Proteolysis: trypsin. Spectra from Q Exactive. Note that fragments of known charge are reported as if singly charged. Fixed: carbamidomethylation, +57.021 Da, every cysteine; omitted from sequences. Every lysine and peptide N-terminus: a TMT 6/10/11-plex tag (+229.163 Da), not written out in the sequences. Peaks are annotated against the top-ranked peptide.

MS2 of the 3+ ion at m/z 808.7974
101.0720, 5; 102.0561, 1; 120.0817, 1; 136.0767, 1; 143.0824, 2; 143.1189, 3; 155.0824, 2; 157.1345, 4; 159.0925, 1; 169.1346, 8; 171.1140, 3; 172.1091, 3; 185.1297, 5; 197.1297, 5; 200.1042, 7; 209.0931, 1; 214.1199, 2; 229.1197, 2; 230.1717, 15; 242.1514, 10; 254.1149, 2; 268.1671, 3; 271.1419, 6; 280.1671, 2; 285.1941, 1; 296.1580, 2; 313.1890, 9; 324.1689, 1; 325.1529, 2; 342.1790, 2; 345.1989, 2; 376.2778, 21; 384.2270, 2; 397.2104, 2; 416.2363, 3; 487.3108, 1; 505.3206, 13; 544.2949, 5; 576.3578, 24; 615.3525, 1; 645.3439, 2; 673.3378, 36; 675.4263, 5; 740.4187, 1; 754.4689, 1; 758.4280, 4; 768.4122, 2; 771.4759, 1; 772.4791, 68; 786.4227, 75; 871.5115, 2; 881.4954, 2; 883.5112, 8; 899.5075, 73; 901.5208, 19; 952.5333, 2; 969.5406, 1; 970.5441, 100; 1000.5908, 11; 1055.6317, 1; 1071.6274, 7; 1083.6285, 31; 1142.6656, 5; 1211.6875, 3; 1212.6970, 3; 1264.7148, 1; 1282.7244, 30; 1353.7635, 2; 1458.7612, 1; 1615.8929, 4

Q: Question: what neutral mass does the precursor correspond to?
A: The value is 2423.370 Da, the product of (m/z − 1.00728) and 3.

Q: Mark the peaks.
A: {"b7": 970.5441, "b5": 786.4227, "b6": 899.5075, "y5": 772.4791, "b4": 673.3378, "b8": 1083.6285, "b10": 1282.7244, "y3": 576.3578, "y1": 376.2778, "y6": 901.5208, "intact tag": 230.1717, "y2": 505.3206, "y7": 1000.5908, "int(IQ)": 242.1514, "int(AIQ)": 313.1890, "int(PV-CO)": 169.1346, "y6-H2O": 883.5112, "int(AQ)": 200.1042, "y8": 1071.6274, "int(QAA)": 271.1419, "int(LA)": 185.1297, "y4": 675.4263, "b3": 544.2949, "int(PV)": 197.1297, "Q immonium": 101.0720, "y9": 1142.6656, "int(LA-CO)": 157.1345, "a5": 758.4280, "p(2+)": 1212.6970, "b9": 1211.6875, "int(PVA)": 268.1671, "int(AQ-CO)": 172.1091, "int(AV)": 171.1140, "int(AV-CO)": 143.1189, "b2": 416.2363, "a4": 645.3439, "b1": 345.1989, "int(AIQA)": 384.2270, "int(AAA)": 214.1199, "int(QAAA)": 342.1790, "b11": 1353.7635, "a6": 871.5115, "int(AA)": 143.0824, "b7-H2O": 952.5333, "int(VQ(+0.98))": 229.1197, "b5-H2O": 768.4122, "y3-NH3(2+)": 280.1671, "int(AVQ(+0.98)P)": 397.2104, "b6-H2O": 881.4954, "E immonium": 102.0561, "y5-H2O": 754.4689, "a8": 1055.6317, "y2-H2O": 487.3108, "b10-H2O": 1264.7148}

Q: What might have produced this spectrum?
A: DAQELLAIQAAAVQ(+0.98)PVAEK
Estimated confidence: confident, 99%

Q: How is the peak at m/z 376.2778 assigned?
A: The ion at m/z 376.2778 is y1, corresponding to the last residue (K), charge 1+.

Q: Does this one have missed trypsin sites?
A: None present.

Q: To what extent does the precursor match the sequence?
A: The m/z should be 808.7965 in theory, so the error is +1.1 ppm.